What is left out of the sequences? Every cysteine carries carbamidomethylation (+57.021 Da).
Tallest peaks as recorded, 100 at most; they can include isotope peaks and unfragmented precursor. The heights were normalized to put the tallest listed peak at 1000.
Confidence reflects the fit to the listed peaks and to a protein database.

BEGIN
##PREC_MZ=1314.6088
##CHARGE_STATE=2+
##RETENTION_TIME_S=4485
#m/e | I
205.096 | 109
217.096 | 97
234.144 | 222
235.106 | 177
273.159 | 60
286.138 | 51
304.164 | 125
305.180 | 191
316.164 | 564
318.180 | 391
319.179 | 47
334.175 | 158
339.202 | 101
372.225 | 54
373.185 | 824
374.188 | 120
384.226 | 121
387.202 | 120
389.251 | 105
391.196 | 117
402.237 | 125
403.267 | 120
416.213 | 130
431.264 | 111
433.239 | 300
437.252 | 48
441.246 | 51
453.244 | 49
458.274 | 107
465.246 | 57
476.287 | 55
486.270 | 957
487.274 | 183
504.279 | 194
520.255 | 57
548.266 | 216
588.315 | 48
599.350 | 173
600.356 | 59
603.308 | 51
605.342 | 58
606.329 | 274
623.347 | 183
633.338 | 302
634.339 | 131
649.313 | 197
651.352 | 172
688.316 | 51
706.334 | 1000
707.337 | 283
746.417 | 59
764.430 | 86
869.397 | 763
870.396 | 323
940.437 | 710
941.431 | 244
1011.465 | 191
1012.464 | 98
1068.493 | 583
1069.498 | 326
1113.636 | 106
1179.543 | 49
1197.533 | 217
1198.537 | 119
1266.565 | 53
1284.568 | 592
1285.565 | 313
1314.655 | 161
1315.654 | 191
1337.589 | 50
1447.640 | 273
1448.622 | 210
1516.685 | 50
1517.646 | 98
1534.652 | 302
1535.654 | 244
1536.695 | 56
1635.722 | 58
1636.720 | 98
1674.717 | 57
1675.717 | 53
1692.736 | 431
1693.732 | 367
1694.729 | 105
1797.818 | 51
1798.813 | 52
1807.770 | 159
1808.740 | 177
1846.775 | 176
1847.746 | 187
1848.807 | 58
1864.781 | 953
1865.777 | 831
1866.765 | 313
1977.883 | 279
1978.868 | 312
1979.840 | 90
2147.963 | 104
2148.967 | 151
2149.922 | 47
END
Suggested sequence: FSVFGLIGDGTSYSEGAAYGTDQASK (confidence 99%)
PTMs: none
Backbone bonds with an ion: 22 of 25
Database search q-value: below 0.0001
Protein match: Uncharacterized protein (PTTT1_LOCUS10776, A0A8J9S4S7)
Organism: Phaeodactylum tricornutum
Measured neutral mass: 2627.203 Da
Residues the ladder does not order: F1-S2, G5-L6, S25-K26
Peak assignments:
234.144 → y2
305.180 → y3
433.239 → y4
548.266 → y5
649.313 → y6
706.334 → y7
869.397 → y8
940.437 → y9
1011.465 → y10
1068.493 → y11
1197.533 → y12
1284.568 → y13
1447.640 → y14
1534.652 → y15
1635.722 → y16
1692.736 → y17
1807.770 → y18
1864.781 → y19
1977.883 → y20
2147.963 → y22
235.106 → b2
334.175 → b3
651.352 → b6
764.430 → b7
416.213 → y4-NH3
688.316 → y7-H2O
1266.565 → y13-H2O
1517.646 → y15-NH3
1674.717 → y17-H2O
1846.775 → y19-H2O
1847.746 → y19-NH3
217.096 → b2-H2O
316.164 → b3-H2O
520.255 → b5-H2O
633.338 → b6-H2O
746.417 → b7-H2O
205.096 → int FG
286.138 → int IGD
304.164 → int VFG
318.180 → int FGL
391.196 → int SVFG
431.264 → int FGLI
634.339 → b6-H2O isotope
707.337 → y7 isotope
870.396 → y8 isotope
1012.464 → y10 isotope
1069.498 → y11 isotope
1198.537 → y12 isotope
1285.565 → y13 isotope
1535.654 → y15 isotope
1636.720 → y16 isotope
1675.717 → y17-H2O isotope
1693.732 → y17 isotope
1694.729 → y17 2nd isotope
1865.777 → y19 isotope
1866.765 → y19 2nd isotope
2148.967 → y22 isotope

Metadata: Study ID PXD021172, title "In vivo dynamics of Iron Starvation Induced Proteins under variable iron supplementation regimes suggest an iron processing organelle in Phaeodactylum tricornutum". Organism: Phaeodactylum tricornutum. Conditions of this sample: material: cells. The digesting enzyme was trypsin. The peptides were measured on Q Exactive Plus.